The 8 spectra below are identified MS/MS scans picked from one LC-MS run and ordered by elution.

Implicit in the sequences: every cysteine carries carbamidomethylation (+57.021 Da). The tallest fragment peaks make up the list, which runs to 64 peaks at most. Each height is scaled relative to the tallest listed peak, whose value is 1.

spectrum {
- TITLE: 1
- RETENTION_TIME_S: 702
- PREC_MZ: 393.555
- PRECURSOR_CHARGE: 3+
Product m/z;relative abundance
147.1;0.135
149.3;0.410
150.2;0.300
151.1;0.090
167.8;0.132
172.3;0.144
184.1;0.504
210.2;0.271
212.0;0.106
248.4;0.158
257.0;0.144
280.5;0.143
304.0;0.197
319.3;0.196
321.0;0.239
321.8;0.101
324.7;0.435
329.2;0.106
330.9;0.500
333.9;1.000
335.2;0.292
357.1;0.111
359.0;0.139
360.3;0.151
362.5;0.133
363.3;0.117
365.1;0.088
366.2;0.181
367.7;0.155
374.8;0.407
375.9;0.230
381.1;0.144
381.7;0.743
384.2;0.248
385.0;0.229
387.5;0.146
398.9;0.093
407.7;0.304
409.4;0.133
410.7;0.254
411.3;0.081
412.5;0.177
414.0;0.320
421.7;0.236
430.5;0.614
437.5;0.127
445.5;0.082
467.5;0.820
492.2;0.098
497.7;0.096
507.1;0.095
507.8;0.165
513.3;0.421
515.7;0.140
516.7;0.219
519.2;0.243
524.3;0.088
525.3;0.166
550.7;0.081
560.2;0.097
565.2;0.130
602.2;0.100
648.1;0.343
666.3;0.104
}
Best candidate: KVDAVM[Oxidation]TVATK - very strong
Annotated peaks:
- 147.1: y1
- 257.0: b5++
- 319.3: y3
- 330.9: b6++
- 333.9: y6++
- 381.1: b7++
- 414.0: b4
- 430.5: b8++
- 513.3: b5
- 516.7: b10++ or y10-H2O++
- 519.2: y5
- 666.3: y6

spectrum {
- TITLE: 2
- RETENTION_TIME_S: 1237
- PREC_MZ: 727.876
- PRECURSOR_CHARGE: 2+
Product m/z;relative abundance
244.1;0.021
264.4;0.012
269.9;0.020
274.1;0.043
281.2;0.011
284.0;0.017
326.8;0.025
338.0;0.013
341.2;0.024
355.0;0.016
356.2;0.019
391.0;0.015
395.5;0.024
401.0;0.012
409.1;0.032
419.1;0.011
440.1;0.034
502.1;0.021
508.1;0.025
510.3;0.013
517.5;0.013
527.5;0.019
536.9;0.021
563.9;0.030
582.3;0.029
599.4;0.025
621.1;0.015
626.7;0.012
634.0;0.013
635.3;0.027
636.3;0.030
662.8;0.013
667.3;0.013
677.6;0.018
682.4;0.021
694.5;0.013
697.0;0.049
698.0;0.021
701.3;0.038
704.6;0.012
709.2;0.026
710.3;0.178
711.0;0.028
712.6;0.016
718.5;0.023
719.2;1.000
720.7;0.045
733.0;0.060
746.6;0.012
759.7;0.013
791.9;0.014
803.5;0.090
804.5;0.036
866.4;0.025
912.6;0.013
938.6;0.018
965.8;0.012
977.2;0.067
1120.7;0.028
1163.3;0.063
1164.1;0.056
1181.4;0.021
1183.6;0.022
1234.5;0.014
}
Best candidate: QYFNVGTKNEVR - strong
Annotated peaks:
- 635.3: b5-NH3
- 709.2: b6
- 719.2: parent-H2O++
- 803.5: y7
- 804.5: y7 isotope
- 1181.4: b10

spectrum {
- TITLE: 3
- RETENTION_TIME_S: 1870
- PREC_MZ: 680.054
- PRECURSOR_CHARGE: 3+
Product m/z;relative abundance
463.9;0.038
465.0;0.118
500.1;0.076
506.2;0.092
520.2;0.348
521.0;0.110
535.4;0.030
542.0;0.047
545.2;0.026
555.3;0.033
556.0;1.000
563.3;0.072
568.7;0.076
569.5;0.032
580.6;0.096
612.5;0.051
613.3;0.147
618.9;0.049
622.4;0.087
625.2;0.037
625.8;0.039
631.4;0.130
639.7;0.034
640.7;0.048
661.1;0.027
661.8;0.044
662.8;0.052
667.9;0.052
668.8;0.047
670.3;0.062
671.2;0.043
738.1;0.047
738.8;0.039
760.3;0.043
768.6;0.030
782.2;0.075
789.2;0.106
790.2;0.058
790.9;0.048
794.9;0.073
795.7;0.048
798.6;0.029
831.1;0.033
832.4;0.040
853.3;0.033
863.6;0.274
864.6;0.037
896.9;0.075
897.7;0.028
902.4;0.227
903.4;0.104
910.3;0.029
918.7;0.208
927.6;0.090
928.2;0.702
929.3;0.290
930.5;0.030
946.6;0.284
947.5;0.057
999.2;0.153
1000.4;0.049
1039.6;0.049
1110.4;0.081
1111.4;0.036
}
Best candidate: ALQHLLLLHAPAEKAGEVQ - very strong
Annotated peaks:
- 465.0: y9++
- 500.1: y10++
- 520.2: b9++
- 556.0: b10++
- 568.7: y11++
- 789.2: b7
- 790.2: b7 isotope
- 831.1: y8
- 863.6: y16++
- 902.4: b8
- 903.4: b8 isotope
- 927.6: y17++
- 928.2: y9
- 929.3: y9 isotope
- 946.6: b18++
- 999.2: y10
- 1039.6: b9
- 1110.4: b10
- 1111.4: b10 isotope

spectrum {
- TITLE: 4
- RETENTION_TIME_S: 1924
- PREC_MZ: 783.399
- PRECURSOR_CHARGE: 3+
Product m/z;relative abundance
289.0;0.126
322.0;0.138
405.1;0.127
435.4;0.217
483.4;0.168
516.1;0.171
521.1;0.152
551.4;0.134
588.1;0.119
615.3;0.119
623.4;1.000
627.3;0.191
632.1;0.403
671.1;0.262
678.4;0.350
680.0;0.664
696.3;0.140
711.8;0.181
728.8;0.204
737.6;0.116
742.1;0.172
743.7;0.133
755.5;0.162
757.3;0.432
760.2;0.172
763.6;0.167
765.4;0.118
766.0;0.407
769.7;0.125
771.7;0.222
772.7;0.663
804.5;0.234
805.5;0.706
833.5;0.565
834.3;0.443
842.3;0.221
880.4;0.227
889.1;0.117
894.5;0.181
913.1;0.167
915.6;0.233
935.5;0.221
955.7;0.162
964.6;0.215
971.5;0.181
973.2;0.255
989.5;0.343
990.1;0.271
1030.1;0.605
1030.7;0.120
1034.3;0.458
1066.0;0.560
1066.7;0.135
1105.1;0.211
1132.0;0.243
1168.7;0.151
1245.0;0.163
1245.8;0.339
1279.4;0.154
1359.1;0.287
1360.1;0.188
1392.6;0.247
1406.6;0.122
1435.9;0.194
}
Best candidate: VVATQQGSAAFDAINADETGIAAK - strong
Annotated peaks:
- 627.3: b6
- 737.6: b15++
- 771.7: b8
- 804.5: y8
- 842.3: b9
- 971.5: y10-H2O
- 989.5: y10 or y20++
- 1030.7: b21++
- 1066.0: b22++
- 1435.9: y14

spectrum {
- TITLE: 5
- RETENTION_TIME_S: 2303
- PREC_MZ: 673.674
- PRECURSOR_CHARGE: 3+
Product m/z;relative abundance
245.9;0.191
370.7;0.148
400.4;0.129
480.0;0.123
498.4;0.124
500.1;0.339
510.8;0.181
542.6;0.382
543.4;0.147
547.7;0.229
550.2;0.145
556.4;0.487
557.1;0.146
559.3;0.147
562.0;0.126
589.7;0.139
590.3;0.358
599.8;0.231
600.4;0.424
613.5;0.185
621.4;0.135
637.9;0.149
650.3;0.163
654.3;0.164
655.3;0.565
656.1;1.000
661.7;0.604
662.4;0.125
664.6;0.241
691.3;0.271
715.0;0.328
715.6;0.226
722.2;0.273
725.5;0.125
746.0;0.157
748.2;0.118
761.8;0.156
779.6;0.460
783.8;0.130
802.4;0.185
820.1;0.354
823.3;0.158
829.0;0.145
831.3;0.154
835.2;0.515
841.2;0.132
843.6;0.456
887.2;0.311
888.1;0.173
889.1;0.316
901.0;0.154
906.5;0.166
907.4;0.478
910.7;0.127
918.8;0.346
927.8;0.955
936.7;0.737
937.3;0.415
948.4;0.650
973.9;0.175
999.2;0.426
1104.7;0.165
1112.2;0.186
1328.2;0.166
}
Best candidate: GIASHYLQELSETEQSVK - very strong
Annotated peaks:
- 245.9: y2
- 500.1: b9++
- 510.8: y9++
- 547.7: b10-H2O++
- 557.1: b10++
- 590.3: y5
- 600.4: b11++
- 664.6: b12++
- 691.3: y6
- 715.6: b13++
- 802.4: y7-H2O
- 820.1: y7
- 843.6: b15++
- 887.2: b16++
- 907.4: y8
- 936.7: b17++

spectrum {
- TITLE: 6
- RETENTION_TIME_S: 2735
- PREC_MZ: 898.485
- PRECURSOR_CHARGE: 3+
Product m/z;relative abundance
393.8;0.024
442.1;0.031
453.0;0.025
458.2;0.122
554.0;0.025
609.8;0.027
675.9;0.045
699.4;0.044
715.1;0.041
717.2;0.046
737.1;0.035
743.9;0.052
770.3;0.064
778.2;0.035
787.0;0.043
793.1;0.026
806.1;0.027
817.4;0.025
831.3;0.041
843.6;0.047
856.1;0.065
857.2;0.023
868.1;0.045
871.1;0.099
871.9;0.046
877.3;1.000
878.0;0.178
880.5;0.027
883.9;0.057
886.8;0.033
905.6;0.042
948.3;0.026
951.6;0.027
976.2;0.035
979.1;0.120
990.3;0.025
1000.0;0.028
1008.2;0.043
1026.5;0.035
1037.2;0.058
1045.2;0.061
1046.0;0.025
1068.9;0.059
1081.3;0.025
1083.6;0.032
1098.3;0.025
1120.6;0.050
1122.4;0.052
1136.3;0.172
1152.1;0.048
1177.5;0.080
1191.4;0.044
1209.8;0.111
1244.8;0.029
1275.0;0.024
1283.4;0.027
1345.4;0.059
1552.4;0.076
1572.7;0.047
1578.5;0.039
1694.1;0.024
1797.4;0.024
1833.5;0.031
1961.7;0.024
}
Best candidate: M[Oxidation]KM[Oxidation]NSISAILNLTEDETALKPLTK - strong
Annotated peaks:
- 458.2: y4
- 699.4: y6
- 737.1: b6
- 770.3: y7
- 787.0: y14++
- 871.1: y8
- 871.9: y8 isotope
- 877.3: b8-H2O
- 979.1: y18++
- 990.3: b9-H2O
- 1008.2: b9
- 1136.3: y21++
- 1209.8: y22++
- 1572.7: y14
- 1578.5: b14

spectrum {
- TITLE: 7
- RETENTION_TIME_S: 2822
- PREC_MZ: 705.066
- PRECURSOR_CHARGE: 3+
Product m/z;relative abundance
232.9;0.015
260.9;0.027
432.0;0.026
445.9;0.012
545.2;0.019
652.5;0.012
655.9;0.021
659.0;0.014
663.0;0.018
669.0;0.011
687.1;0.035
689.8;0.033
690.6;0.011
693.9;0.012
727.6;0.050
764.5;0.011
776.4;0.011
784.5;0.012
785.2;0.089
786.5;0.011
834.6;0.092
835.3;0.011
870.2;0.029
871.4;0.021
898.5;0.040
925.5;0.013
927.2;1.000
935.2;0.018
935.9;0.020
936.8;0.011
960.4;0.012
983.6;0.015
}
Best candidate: FIGGAVDEPVRPFVAILGGAK - strong
Annotated peaks:
- 260.9: b2
- 655.9: y20+++
- 727.6: y14++
- 785.2: y15++
- 834.6: y16++ or b16++
- 870.2: y17++
- 898.5: y18++
- 927.2: y19++

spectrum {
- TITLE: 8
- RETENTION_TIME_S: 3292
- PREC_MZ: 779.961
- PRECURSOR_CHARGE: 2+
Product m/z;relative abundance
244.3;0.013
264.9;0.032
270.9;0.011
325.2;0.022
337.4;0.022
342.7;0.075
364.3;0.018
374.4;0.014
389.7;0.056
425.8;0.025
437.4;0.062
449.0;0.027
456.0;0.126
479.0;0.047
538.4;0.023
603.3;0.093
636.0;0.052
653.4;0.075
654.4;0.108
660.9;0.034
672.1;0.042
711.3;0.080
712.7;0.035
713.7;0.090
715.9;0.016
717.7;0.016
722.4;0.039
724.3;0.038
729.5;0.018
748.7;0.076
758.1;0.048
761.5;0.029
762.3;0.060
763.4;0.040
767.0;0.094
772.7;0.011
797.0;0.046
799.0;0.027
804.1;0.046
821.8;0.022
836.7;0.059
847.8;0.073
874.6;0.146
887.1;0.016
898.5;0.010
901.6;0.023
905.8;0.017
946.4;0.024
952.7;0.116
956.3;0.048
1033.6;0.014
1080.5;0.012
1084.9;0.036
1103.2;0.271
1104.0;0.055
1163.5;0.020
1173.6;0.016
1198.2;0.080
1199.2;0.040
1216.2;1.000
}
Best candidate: AIMAATLGNLFIPKV - strong
Annotated peaks:
- 456.0: y4
- 603.3: y5
- 672.1: b7
- 711.3: b8-H2O
- 956.3: b10
- 1103.2: b11
- 1104.0: b11 isotope
- 1198.2: b12-H2O
- 1199.2: b12-H2O isotope
- 1216.2: b12

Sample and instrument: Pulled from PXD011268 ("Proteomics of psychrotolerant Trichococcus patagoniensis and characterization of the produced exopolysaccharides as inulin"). Sample from Trichococcus patagoniensis. Conditions of this sample: strain: DSM 18806T; material: cells; treatment: growth at 30 °C; extract: French press lysate, in-gel tryptic digest; fraction: gel slice c. Cleavage enzyme: trypsin. The measurements used LTQ Orbitrap as the mass spectrometer and CID for fragmentation. Fragments were measured at unit resolution, so match them within 0.5 m/z.